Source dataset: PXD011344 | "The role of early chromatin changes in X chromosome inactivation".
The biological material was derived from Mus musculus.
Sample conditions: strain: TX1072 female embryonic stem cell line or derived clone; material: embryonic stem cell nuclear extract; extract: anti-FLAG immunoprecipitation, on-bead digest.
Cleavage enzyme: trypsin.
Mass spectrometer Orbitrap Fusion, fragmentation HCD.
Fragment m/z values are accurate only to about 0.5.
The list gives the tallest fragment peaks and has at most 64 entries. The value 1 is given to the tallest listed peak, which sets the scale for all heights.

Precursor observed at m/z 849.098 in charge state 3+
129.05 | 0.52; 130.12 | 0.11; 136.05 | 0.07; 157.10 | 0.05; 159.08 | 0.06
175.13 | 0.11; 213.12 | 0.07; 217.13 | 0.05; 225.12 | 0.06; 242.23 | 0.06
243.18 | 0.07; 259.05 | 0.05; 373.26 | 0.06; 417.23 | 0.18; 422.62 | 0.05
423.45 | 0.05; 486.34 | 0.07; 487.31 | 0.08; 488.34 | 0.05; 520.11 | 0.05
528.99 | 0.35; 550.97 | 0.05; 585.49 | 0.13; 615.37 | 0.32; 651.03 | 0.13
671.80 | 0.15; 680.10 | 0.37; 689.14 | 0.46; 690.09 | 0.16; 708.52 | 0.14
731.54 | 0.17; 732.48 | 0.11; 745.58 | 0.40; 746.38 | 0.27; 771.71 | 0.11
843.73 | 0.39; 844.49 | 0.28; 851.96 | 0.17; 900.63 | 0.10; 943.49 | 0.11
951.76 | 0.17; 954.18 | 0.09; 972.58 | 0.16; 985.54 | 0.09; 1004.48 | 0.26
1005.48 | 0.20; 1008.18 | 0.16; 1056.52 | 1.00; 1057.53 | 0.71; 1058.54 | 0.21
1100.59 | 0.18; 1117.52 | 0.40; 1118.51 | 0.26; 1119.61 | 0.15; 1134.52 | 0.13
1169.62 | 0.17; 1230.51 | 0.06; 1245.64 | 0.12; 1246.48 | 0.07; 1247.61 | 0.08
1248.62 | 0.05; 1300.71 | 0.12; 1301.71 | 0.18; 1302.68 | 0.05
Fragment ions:
y1 +R	175.13
y3 +NQ	417.23
y6 +KAD	731.54
y7 +L	844.49
y7^2	422.62
y9 +PD	1056.52
y9^2	528.99
y10 +L	1169.62
y10^2	585.49
y11 +M	1300.71
y11^2	651.03
y13^2 +LK	771.71
y15^2 +EE	900.63
b4	486.34
b8	1004.48
b9 +L	1117.52
b10 +K	1245.64
b11^2 +M	689.14
b12^2 +L	745.58
y1-H2O	157.10
b9-NH3	1100.59
b11-H2O^2	680.10
a1	129.05
a2	242.23
b8 isotope	1005.48
y9 isotope	1057.53
b9 isotope	1118.51
b10 isotope	1246.48
Best candidate: RISEMEEELKMLPDLKADNQR
Posterior probability: 0.99
Other candidates: none close
PTMs: none | Molecular formula: C106H181N31O37S2 | Intensity explained: 62% | Protein's organism: Mus musculus